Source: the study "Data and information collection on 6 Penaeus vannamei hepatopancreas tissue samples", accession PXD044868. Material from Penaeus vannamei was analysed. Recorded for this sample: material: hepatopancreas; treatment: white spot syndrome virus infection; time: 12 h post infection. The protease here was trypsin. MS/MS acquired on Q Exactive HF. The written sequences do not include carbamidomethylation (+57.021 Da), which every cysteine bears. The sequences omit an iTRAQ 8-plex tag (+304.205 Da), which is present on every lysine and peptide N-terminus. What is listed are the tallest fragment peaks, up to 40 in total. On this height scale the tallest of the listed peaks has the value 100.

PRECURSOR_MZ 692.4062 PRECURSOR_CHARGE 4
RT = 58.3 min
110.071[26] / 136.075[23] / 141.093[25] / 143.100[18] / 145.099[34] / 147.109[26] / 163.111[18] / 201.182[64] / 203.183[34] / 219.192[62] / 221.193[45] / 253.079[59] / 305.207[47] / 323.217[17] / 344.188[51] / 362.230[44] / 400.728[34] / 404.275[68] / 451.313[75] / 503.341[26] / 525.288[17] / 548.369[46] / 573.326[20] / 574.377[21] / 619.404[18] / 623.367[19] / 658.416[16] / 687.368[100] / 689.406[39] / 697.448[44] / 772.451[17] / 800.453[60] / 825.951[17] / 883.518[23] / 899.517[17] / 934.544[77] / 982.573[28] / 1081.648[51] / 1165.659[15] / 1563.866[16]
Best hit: GPNNLVPQKPLHEDAPK
Estimated confidence: 99%
Modifications: only the fixed ones | Elemental formula: C103[13C]21H204N33[15N]3O34 | Precursor error: +0.0 ppm | Cleavages seen: 8 of 16 | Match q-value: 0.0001 | From protein: transketolase (C7M84_021151, A0A423SA92) | Specificity: one end was not made by the enzyme
Annotation: 451.313 is y1 | 548.369 is y2 | 619.404 is y3 | 934.544 is y11(2+) | 623.367 is y11(3+) | 362.230 is b1 | 573.326 is b3 | 687.368 is b4 | 800.453 is b5 | 899.517 is b6 | 658.416 is internal PQK | 110.071 is imm. H